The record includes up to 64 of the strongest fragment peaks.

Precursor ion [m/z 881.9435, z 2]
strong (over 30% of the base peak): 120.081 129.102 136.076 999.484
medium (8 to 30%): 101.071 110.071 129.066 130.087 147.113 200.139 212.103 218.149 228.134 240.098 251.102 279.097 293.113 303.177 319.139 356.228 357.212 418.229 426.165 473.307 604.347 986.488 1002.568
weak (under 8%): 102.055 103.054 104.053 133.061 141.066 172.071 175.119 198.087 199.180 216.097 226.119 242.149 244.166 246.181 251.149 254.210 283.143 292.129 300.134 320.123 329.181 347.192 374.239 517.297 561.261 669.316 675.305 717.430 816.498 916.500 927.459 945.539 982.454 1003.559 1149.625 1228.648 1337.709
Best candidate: DYFSTFGEVLMVQVK (0.99)
Modified residues: none
Elemental formula: C82H123N17O24S
Calculated mass: 1761.8648 Da
Matched intensity: 54%
Backbone bonds with an ion: 12 of 14
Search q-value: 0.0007
Protein match: TAR DNA-binding protein 43 (Tardbp, Q921F2)
Position in protein: 122-136
Species: Mus musculus
Observed mass: 1761.872 Da
Order not fixed by the main ion series: D1-Y2, S4-T5
Matched peaks: y1+ = 147.113, y2+ = 246.181, y3+ = 374.239, y4+ = 473.307, y5+ = 604.347, y6+ = 717.430, y7+ = 816.498, y8+ = 945.539, y9+ = 1002.568, y10+ = 1149.625, y12+ = 1337.709, b2+ = 279.097, b3+ = 426.165, y1-H2O+ = 129.102, y1-NH3+ = 130.087, y3-H2O+ = 356.228, y3-NH3+ = 357.212, a2+ = 251.102, internal VQ-CO = 200.139, internal VQ = 228.134, imm. Q = 101.071, imm. E = 102.055, imm. M = 104.053, imm. F = 120.081, imm. Y = 136.076

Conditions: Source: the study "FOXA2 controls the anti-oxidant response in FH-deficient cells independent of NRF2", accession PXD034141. Species sampled: Mus musculus. Conditions of this sample: strain: Fh1fl/fl cell line; material: cells; genotype: wild type (Fh1 floxed); treatment: normal IgG pull-down; time: 48 hours culture; extract: RIME immunoprecipitation, on-bead tryptic digest. Proteins were cut into peptides with trypsin. The measurements used Q Exactive HF as the mass spectrometer and HCD for fragmentation.